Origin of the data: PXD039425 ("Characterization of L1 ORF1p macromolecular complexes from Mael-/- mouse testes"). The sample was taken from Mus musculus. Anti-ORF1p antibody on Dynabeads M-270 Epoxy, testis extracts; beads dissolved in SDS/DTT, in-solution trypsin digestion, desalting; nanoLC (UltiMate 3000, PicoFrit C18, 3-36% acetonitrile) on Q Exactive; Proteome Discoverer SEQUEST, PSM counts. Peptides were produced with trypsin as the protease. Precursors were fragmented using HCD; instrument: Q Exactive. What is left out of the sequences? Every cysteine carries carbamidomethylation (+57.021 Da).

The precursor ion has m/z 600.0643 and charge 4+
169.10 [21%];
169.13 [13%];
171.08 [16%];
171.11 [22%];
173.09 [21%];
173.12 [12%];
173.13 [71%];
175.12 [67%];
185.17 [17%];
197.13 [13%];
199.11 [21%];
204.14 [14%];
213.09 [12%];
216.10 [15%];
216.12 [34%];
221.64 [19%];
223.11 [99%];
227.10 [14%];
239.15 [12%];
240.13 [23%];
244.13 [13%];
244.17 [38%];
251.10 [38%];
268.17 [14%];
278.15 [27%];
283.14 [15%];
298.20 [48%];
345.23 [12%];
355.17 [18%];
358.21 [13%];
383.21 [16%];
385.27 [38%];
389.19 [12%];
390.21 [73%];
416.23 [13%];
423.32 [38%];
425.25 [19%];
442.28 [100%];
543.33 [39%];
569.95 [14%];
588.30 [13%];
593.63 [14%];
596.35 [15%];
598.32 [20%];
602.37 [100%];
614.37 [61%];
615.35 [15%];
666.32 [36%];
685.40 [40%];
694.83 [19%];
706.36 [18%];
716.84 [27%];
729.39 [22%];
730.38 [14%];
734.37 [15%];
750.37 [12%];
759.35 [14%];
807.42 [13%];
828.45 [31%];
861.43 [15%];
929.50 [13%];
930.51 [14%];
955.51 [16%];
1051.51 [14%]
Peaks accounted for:
y1 +R 175.12
y3 +AV 345.23
y3^2 173.12
y4 +P 442.28
y4^2 221.64
y5 +T 543.33
y6 +A 614.37
y7 +A 685.40
b2 +VA 171.11
b15^2 750.37
y4-NH3 425.25
y6-H2O 596.35
int(PAA) 240.13
int(AAT) 244.13
int(PAV) 268.17
Putative peptide: VANTSTQTM[Oxidation]GPRPAAAAAAATPAVR
P(correct): 90%
PTMs: oxidation on M9 | Elemental formula: C99H169N33O34S | Monoisotopic mass: 2396.2230 Da | Precursor mass error: +2.1 ppm | Bonds covered: 8 of 24 | Precursor neutral mass: 2396.228 Da